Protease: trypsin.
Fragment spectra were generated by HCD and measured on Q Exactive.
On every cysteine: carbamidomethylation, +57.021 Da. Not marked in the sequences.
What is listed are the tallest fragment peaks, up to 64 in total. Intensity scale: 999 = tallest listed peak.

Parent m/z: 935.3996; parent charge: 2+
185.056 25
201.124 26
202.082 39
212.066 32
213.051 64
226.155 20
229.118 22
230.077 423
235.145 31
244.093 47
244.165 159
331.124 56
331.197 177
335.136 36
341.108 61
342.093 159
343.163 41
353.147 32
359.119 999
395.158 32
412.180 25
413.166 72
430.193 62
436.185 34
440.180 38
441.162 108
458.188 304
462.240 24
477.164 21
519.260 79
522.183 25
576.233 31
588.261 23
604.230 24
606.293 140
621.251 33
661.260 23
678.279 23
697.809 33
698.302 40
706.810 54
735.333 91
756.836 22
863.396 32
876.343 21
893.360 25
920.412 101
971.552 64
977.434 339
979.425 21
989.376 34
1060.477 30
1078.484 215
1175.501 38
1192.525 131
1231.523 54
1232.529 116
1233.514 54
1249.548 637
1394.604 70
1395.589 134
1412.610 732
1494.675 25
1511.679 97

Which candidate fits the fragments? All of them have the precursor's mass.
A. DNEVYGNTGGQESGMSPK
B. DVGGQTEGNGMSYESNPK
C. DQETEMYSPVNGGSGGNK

DNEVYGNTGGQESGMSPK, candidate A.

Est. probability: 99%
Explained peaks:
- 201.124: int. EV-CO
- 202.082: a2
- 212.066: b2-H2O
- 213.051: b2-NH3
- 226.155: y2-H2O
- 229.118: int. EV
- 230.077: b2
- 244.093: int. NE
- 244.165: y2
- 331.124: a3
- 331.197: y3
- 335.136: int. YGN
- 341.108: b3-H2O
- 342.093: b3-NH3
- 343.163: int. NEV
- 359.119: b3
- 430.193: a4
- 436.185: int. YGNT
- 440.180: b4-H2O
- 441.162: b4-NH3
- 458.188: b4
- 462.240: y4
- 519.260: y5
- 604.230: b5-NH3
- 606.293: y6
- 621.251: b5
- 678.279: b6
- 697.809: y14-H2O 2+
- 698.302: y14-NH3 2+
- 706.810: y14 2+
- 735.333: y7
- 863.396: y8
- 876.343: b8-NH3
- 893.360: b8
- 920.412: y9
- 977.434: y10
- 1060.477: y11-H2O
- 1078.484: y11
- 1175.501: y12-NH3
- 1192.525: y12
- 1232.529: y13-NH3
- 1249.548: y13
- 1394.604: y14-H2O
- 1395.589: y14-NH3
- 1412.610: y14
- 1511.679: y15